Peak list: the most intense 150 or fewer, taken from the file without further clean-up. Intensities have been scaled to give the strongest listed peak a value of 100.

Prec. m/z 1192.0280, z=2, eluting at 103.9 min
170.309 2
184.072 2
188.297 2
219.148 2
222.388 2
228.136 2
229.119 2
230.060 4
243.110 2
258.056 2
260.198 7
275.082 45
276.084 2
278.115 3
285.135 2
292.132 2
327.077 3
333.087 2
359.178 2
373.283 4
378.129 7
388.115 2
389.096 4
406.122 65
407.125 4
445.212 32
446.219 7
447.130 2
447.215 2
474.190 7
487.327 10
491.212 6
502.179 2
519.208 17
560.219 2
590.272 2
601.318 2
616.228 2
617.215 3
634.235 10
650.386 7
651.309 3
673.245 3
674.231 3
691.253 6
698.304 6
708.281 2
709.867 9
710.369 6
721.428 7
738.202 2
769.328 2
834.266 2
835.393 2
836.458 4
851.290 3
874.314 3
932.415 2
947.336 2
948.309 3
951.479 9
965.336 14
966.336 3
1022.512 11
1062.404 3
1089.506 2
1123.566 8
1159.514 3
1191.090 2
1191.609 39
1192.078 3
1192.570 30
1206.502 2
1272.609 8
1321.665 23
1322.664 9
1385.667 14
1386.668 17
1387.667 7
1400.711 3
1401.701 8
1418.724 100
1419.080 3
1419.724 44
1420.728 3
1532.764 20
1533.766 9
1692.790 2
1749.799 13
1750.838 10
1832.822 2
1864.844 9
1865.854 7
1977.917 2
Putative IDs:
1. C[+57.0215]NMIDGC[+57.0215]NPPTTADDAYNLIK (almost certain)
Mods: carbamidomethylation on C1 and carbamidomethylation on C7
Molecular formula: C98H155N27O36S3
Theoretical neutral mass: 2382.0290 Da
Mass error: +5.2 ppm
Explained intensity: 70%
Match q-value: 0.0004
Source protein: NodB homology domain-containing protein (NEMVEDRAFT_v1g140878, A7T0W4)
Location: 216-236
Taxon: Nematostella vectensis
Observed mass: 2382.041 Da
Termini: one end was not made by the enzyme
Peak labels:
228.14 → internal NL
229.12 → internal ID
258.06 → b2-NH3+
260.20 → y2+
275.08 → b2+
276.08 → b2+ iso1
278.12 → internal YN
333.09 → internal DGC[+57.0215]
359.18 → internal NMI
373.28 → y3+
378.13 → a3+
388.12 → b3-H2O+
389.10 → b3-NH3+
406.12 → b3+
407.13 → b3+ iso1
447.13 → internal DGC[+57.0215]N
487.33 → y4+
491.21 → a4+
502.18 → b4-NH3+
519.21 → b4+
616.23 → b5-H2O+
617.22 → b5-NH3+
634.24 → b5+
650.39 → y5+
673.25 → b6-H2O+
674.23 → b6-NH3+
691.25 → b6+
709.87 → y13++
710.37 → y13++ iso1
721.43 → y6+
834.27 → b7-NH3+
836.46 → y7+
851.29 → b7+
948.31 → b8-NH3+
951.48 → y8+
965.34 → b8+
966.34 → b8+ iso1
1022.51 → y9+
1123.57 → y10+
1321.67 → y12+
1322.66 → y12+ iso1
1400.71 → y13-H2O+
1401.70 → y13-NH3+
1418.72 → y13+
1419.72 → y13+ iso1
1420.73 → y13+ iso2
1532.76 → y14+
1533.77 → y14+ iso1
1692.79 → y15+
1749.80 → y16+
1864.84 → y17+
1865.85 → y17+ iso1
1977.92 → y18+

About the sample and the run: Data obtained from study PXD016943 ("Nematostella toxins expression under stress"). This sample is of Nematostella vectensis origin. Conditions of this sample: material: whole polyps (3 females pooled); strain: North Carolina population; treatment: control (20 °C, normal conditions). Proteolysis was carried out with trypsin. Spectra were recorded on Q Exactive using HCD fragmentation.